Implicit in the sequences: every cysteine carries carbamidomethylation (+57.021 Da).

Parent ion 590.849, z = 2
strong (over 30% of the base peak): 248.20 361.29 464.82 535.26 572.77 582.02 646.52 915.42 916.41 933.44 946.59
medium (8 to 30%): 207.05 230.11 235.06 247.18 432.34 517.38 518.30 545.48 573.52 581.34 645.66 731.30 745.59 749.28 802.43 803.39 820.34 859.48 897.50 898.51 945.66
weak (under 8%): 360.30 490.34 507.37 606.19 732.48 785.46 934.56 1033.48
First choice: FSSNVTIAIPK[+4.0251]
Probability: 99%
Formula: C54H85[2H]4N13O16 | Calculated monoisotopic mass: 1179.6801 Da | Share of listed intensity explained: 70% | Backbone bonds with an ion: 9 of 10 | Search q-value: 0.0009 | Protein match: Urea amidolyase (DUR1,2, P32528) | Position in protein: 259-269 | Neutral mass: 1179.683 Da | Stretches of unproven order: P10-K11
Identified fragments: 646.52 = y6 | 933.44 = b9 | 582.02 = prec-H2O(2+) | 248.20 = y2 | 915.42 = b9-H2O | 535.26 = b5 | 946.59 = y9 | 916.41 = b9-H2O isotope | 361.29 = y3 | 820.34 = b8 | 518.30 = b5-NH3 | 802.43 = b8-H2O | 432.34 = y4 | 745.59 = y7 | 749.28 = b7 | 859.48 = y8 | 517.38 = y10(2+) or b5-H2O | 545.48 = y5 | 207.05 = a2 | 235.06 = b2 | 230.11 = y2-H2O | 731.30 = b7-H2O | 1033.48 = y10 | 934.56 = b9 isotope | 507.37 = a5

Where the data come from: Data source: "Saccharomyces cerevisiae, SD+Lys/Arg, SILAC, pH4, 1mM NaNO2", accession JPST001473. The sample material stems from Saccharomyces cerevisiae. Experimental condition: material: whole cells; medium: SD medium pH 4.0 with arginine and lysine; time: 1 h; extract: SDS-PAGE gel slice, trypsin digest; silac mix: light untreated control and heavy 1 mM NaNO2. Proteins were digested with trypsin. Spectra from LTQ Orbitrap, fragmentation method CID. The fragment scans are low resolution (about ±0.5 m/z).